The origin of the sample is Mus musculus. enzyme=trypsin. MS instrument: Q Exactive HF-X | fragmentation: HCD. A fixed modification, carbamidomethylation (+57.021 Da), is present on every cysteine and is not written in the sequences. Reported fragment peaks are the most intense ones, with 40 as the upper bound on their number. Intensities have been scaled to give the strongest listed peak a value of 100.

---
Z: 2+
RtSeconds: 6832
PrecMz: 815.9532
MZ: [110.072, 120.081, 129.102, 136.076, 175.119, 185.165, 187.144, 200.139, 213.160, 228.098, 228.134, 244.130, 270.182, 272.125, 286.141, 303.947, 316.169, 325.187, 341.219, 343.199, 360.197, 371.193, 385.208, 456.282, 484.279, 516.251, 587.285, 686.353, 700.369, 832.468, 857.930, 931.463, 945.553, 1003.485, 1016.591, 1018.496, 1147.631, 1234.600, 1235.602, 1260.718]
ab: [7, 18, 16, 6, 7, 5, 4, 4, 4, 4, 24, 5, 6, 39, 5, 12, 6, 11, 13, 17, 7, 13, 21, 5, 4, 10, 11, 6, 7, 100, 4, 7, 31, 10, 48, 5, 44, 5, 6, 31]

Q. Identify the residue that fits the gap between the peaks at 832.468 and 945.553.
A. A gap of 113.085 fits leucine or isoleucine (L/I), residue mass 113.084.

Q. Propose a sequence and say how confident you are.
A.
1. VN(+0.98)GVLMALPVYLAGGR, firm, 98%

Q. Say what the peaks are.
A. y1 (175.12), y4 (360.20), y8 (832.47), y9 (945.55), y10 (1016.59), y11 (1147.63), y12 (1260.72), b3 (272.13), b4 (371.19), b5 (484.28), b7 (686.35), a3 (244.13), a4 (343.20), a5 (456.28), internal VL-CO (185.17), internal VL (213.16), internal GVL (270.18), internal LMA (316.17), internal N(+0.98)GVL (385.21), immonium Y (136.08)